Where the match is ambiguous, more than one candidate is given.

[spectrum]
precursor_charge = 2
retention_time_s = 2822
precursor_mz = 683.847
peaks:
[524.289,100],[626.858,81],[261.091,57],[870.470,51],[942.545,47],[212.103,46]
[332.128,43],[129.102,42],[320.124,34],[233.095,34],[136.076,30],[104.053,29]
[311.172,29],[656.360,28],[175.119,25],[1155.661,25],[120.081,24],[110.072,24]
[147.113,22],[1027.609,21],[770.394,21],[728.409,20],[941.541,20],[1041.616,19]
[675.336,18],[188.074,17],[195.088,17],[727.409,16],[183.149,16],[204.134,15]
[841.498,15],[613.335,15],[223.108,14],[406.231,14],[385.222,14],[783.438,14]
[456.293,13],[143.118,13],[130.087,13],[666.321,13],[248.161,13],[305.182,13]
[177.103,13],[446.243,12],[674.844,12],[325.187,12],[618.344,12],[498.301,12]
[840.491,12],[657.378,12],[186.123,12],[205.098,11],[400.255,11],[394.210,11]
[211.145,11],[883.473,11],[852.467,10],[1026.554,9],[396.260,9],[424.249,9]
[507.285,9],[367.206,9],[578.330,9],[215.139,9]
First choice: GFDFLNGPSTRR
Probability: 90%
Competing matches: none found
Modified residues: none
Elemental formula: C60H91N19O18
Bonds covered: 4 of 11
Precursor neutral mass: 1365.679 Da
Order not fixed by the main ion series: G1-F2, F4-L5, N6-R11
Matched peaks: y1 (175.119); y7++ (394.210); y9++ (524.289); b2 (205.098); b3 (320.124); y7-NH3 (770.394); y8-NH3 (883.473); a2 (177.103); precursor-H2O++ (674.844); precursor-NH3++ (675.336); Imm-F (120.081)
Probable second peptide in the scan: MEAVSYDNNGVSGLDLHTK, charge 3, m/z 683.99; its peaks: y1 (147.113); y2 (248.161); b2 (261.091); b3 (332.128); y3 (385.222); y4 (498.301); y5 (613.335); y7 (783.438); y8 (870.470); y10 (1026.554)

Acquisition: The sample was obtained from Maribacter sp. MAR_2009_72. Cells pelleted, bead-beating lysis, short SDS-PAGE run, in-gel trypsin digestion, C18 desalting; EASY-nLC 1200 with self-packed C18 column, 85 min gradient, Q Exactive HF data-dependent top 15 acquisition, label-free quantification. The sample: strain: MAR_2009_72 (DSM 29384); material: cells; medium: HaHa_100V with 0.3 g/L casamino acids; treatment: galactose; dose: 2 g/L; time: harvest at OD600 0.25. Digestion was done with trypsin. The fragmentation method was HCD, and the measurements were made on Q Exactive HF.